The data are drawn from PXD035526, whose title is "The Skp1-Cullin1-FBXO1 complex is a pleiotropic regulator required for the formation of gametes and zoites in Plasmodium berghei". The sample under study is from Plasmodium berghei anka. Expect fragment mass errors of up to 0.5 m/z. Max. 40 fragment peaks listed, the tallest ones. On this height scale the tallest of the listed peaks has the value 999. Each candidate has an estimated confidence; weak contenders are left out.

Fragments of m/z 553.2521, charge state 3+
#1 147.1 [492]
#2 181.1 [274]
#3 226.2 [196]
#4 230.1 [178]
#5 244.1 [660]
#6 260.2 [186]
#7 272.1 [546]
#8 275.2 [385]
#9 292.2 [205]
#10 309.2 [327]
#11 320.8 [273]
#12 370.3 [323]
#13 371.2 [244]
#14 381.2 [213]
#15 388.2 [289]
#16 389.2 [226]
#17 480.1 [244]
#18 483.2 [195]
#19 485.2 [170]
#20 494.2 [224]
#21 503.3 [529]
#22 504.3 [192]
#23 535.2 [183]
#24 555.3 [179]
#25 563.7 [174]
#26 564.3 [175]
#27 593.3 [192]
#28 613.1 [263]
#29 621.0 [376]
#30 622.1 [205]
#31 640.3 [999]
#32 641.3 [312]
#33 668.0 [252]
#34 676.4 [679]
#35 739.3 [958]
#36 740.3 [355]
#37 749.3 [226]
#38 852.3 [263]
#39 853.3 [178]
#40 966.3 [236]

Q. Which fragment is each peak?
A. 147.1 y1+ | 260.2 y2+ | 272.1 b2-H2O+ | 320.8 y5++ | 370.3 y6++ or y3-H2O+ | 388.2 y3+ | 485.2 y4-H2O+ | 503.3 y4+ | 504.3 y4+ M+1 | 563.7 y9++ | 621.0 y10++ | 640.3 y5+ | 641.3 y5+ M+1 | 739.3 y6+ | 740.3 y6+ M+1 | 852.3 y7+ | 853.3 y7+ M+1 | 966.3 y8+

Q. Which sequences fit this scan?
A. EC[Carbamidomethyl]QNC[Carbamidomethyl]NIVHDQLK (0.99)

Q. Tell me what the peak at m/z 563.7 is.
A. The peak at m/z 563.7 belongs to y9++, i.e. the last 9 residues (CNIVHDQLK), charge 2+.

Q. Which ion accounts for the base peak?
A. m/z 640.3, ion y5+, the last 5 residues (HDQLK), charge 1+.

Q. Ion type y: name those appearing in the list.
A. y1, y2, y3, y4, y5, y6, y7, y8, y9 and y10.